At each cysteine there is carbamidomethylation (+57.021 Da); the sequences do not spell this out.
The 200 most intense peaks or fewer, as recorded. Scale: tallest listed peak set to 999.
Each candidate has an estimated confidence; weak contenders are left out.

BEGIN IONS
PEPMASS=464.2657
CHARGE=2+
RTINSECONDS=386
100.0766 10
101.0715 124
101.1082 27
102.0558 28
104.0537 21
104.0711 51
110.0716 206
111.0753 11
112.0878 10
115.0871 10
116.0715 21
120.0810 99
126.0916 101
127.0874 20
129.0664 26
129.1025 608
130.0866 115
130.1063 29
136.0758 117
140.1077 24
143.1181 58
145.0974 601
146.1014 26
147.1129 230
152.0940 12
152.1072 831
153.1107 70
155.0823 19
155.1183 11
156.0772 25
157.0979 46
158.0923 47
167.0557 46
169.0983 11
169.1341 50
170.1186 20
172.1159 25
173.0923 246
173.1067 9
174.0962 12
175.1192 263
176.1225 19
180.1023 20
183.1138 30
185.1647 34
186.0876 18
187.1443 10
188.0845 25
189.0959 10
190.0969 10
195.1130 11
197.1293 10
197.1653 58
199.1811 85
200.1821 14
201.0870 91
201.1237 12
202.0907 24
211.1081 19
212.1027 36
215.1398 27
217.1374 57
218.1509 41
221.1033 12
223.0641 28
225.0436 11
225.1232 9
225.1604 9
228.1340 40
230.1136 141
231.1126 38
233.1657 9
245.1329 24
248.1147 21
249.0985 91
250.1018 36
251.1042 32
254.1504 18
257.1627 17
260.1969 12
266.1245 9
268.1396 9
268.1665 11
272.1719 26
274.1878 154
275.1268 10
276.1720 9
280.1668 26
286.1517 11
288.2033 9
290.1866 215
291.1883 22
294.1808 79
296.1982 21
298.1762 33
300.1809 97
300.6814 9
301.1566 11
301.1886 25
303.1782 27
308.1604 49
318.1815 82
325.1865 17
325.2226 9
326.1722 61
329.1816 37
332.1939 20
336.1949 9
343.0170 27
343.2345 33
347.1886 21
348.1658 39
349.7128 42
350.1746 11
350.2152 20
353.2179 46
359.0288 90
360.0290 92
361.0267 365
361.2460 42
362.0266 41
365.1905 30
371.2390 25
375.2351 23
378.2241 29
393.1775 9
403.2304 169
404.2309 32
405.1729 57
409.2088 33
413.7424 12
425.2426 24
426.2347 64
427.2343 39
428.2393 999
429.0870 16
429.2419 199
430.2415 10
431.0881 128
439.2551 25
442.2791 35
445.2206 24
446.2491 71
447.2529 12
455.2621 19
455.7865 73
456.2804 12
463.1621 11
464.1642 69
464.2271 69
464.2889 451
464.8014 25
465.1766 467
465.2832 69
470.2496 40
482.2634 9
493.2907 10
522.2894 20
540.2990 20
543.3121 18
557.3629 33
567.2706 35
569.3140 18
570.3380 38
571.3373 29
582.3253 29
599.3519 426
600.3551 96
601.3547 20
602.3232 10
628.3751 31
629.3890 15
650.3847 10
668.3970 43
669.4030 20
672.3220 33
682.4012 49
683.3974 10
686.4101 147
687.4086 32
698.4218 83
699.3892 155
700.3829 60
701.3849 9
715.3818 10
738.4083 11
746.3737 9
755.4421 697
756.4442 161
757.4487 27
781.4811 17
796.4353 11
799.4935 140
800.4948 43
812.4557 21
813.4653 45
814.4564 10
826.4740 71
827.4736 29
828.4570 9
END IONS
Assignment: TAGVK(cr)EVR, probability 0.90
PTMs: crotonylation on K5; Theoretical neutral mass: 926.5185 Da; Precursor error: -1.8 ppm; Intensity explained: 29%; Backbone bonds with an ion: 7 of 7; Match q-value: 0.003; Protein match: Ribosome-binding ATPase YchF (ychF, P0ABU3); Organism: Escherichia coli; Measured neutral mass: 926.517 Da; Specificity: one end was not made by the enzyme; Order not shown by the fragments: none
Matched peaks: 102.0558 is immonium E, 112.0878 is immonium R-NH3, 145.0974 is a2, 146.1014 is a2 isotope, 155.0823 is b2-H2O, 158.0923 is y1-NH3, 173.0923 is b2, 174.0962 is b2 isotope, 175.1192 is y1, 176.1225 is y1 isotope, 212.1027 is b3-H2O, 228.1340 is internal AGV, 230.1136 is b3, 254.1504 is b5-H2O²⁺, 257.1627 is y2-NH3, 274.1878 is y2, 300.1809 is y4²⁺, 300.6814 is y4²⁺ isotope, 301.1886 is a4, 329.1816 is b4, 349.7128 is y5²⁺, 350.2152 is y5²⁺ isotope, 353.2179 is internal GVK(cr), 378.2241 is y6²⁺, 403.2304 is y3, 404.2309 is y3 isotope, 413.7424 is y7²⁺, 425.2426 is internal VK(cr)E, 455.2621 is precursor-H2O²⁺, 482.2634 is internal GVK(cr)E, 582.3253 is y4-NH3, 599.3519 is y4, 600.3551 is y4 isotope, 601.3547 is y4 2nd isotope, 698.4218 is y5, 738.4083 is y6-NH3, 755.4421 is y6, 756.4442 is y6 isotope, 757.4487 is y6 2nd isotope, 826.4740 is y7, 827.4736 is y7 isotope

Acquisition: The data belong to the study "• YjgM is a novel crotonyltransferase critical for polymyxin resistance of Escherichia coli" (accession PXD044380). Sample from Escherichia coli. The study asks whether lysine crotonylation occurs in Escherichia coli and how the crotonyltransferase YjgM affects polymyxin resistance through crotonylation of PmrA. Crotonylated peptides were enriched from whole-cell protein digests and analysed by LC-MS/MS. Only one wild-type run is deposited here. For digestion, trypsin was used. The measurements used Q Exactive as the mass spectrometer and HCD for fragmentation.